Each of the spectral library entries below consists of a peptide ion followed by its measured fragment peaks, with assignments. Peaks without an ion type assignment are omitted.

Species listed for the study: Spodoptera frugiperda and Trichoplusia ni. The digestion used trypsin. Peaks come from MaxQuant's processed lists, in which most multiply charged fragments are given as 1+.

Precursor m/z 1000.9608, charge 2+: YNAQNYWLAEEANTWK
136.076 47 immonium Y
159.092 19 immonium W
200.104 12 internal-AQ
250.118 14 a2
261.088 7 b2-NH3
278.113 80 b2
314.146 19 internal-NAQ
333.192 21 y2
349.152 38 b3
406.173 7 internal-QNY
434.240 17 y3
477.212 8 b4
548.284 27 y4
574.232 21 b5-NH3
591.256 5 b5
619.322 27 y5
748.365 34 y6
754.326 7 b6
877.407 30 y7
948.442 100 y8
1061.526 81 y9
1247.611 53 y10
1410.662 42 y11
1524.717 44 y12
Confidence: 99%

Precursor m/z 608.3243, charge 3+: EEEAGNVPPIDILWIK
147.113 5 y1
159.091 3 immonium W
172.071 3 internal-GN
241.082 7 b2-H2O
243.108 6 internal-AGN
259.092 2 b2
260.199 3 y2
326.171 4 internal-PID
342.202 2 internal-IDI
370.123 7 b3-H2O
372.150 3 internal-EAGN
388.133 3 b3
423.224 9 internal-PPID
439.254 5 internal-PIDI
441.163 6 b4-H2O
446.277 4 y3
498.185 3 b5-H2O
528.285 3 internal-DILW
536.310 4 internal-PPIDI
552.340 3 internal-PIDIL
559.365 3 y4
612.225 4 b6-H2O
613.212 3 b6-NH3
630.237 10 b6
649.394 10 internal-PPIDIL
672.446 4 y5
711.298 7 b7-H2O
712.284 6 b7-NH3
729.306 11 b7
738.420 7 internal-PIDILW
787.474 12 y6
900.552 7 y7
997.609 61 y8
1094.662 100 y9
Confidence: 99%

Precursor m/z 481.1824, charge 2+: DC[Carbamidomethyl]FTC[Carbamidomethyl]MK
120.081 22 immonium F
129.102 29 y1-H2O
130.086 7 y1-NH3
133.043 10 immonium C(cam)
147.113 25 y1
248.070 12 a2
276.066 34 b2
278.154 27 y2
391.146 11 internal-C[Carbamidomethyl]FT-H2O
409.154 21 internal-C[Carbamidomethyl]FT
438.184 32 y3
539.232 58 y4
686.301 100 y5
Confidence: 99%

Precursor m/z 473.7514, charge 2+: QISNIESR
175.118 7 y1
184.074 3 internal-SN-H2O
202.082 4 internal-SN
214.155 28 a2
224.138 5 b2-H2O
225.125 4 b2-NH3
262.151 27 y2
344.671 5 y6-NH3^2
391.196 22 y3
504.277 12 y4
618.323 6 y5
688.328 5 y6-NH3
705.354 100 y6
Confidence: 99%